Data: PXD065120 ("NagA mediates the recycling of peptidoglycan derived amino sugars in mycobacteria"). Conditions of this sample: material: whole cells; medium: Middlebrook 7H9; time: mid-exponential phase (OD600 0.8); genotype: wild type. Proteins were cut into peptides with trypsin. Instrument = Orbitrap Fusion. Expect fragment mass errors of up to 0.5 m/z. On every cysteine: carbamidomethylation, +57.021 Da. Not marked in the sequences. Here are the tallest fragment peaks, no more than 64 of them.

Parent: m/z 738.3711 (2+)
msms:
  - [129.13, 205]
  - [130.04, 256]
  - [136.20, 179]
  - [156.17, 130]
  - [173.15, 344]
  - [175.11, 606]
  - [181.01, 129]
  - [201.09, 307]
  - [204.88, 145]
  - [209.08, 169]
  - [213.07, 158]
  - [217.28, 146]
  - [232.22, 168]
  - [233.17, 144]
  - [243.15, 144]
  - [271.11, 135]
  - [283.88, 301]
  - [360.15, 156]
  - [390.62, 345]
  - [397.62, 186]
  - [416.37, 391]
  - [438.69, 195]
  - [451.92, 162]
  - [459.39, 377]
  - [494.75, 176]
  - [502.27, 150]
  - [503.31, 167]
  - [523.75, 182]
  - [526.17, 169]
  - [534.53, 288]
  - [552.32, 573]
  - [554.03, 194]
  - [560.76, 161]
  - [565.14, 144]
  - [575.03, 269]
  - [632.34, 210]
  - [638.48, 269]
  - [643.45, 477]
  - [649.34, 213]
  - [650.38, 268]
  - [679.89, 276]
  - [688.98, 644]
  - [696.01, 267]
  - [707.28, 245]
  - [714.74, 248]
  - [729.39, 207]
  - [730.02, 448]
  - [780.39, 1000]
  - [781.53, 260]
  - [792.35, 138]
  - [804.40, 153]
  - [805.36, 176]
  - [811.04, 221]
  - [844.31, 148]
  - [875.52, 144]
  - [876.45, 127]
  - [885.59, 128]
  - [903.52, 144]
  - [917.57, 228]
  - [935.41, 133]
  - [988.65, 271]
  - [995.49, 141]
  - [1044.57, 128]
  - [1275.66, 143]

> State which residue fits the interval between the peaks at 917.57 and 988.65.
The gap equals 71.08 and corresponds to alanine (A), which has a residue mass of 71.04.

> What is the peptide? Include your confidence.
* VTGDDAHHNLLQR	0.99

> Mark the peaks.
780.39  y6
688.98  y12^2
175.11  y1
552.32  y9^2
643.45  y5
416.37  y3
459.39  y7^2
390.62  y6^2
173.15  a2
201.09  b2
988.65  y8
638.48  y11^2
781.53  y6 iso1
917.57  y7
729.39  prec-H2O^2
494.75  y8^2
1275.66  y11

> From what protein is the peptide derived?
Cytochrome bc1 complex cytochrome b subunit (MSMEG_4263, A0R052), residues 354 to 366.

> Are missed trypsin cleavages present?
No site was missed.

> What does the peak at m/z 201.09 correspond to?
Ion b2 is the peak at m/z 201.09: the first 2 residues (VT), charge 1+.

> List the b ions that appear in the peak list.
b2.